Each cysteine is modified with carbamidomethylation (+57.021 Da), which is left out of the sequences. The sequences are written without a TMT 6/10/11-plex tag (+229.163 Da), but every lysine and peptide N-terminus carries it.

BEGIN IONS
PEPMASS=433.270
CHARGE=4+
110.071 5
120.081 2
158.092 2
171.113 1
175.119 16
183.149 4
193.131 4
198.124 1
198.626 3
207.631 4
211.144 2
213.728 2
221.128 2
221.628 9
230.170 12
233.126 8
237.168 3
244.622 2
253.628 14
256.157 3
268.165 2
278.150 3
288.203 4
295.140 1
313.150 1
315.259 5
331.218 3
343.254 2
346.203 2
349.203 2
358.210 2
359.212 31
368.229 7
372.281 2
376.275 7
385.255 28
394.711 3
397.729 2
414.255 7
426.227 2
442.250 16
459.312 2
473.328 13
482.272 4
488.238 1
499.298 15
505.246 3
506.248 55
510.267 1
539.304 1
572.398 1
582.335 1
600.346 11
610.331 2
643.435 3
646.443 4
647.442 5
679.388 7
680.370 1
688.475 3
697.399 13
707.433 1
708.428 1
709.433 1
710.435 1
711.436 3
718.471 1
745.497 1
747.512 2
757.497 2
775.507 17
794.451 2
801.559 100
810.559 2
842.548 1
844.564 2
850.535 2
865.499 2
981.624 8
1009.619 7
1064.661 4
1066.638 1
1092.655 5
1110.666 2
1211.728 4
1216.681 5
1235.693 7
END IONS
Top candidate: TKSPHTFPK
ID confidence: high, 90%
PTMs: only the fixed ones
Explained intensity: 16%
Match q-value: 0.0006
From protein: Polypeptide N-acetylgalactosaminyltransferase 6 (GALNT6, Q8NCL4)
Location: 411-419
Species: Homo sapiens
Observed mass: 1729.051 Da
Residues whose order the peaks leave open: P4-H5
Marked peaks: 775.507 -> b3; 473.328 -> y2; 230.170 -> cleaved tag; 981.624 -> a5; 376.275 -> y1; 1009.619 -> b5; 1092.655 -> b6-H2O; 110.071 -> imm(H); 331.218 -> b1; 237.168 -> y2++; 688.475 -> b2; 757.497 -> b3-H2O; 120.081 -> imm(F); 1110.666 -> b6; 747.512 -> a3

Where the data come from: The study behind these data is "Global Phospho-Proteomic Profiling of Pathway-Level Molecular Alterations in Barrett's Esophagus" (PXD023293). The biological source of the sample is Homo sapiens. Recorded for this sample: material: esophageal biopsy; multiplexed: Barrett's esophagus, paired adjacent normal and non-Barrett's control biopsies. enzyme=trypsin. Instrument of acquisition: Q Exactive HF-X. Processing: isotope clusters collapsed and converted to charge 1; other peaks left as measured.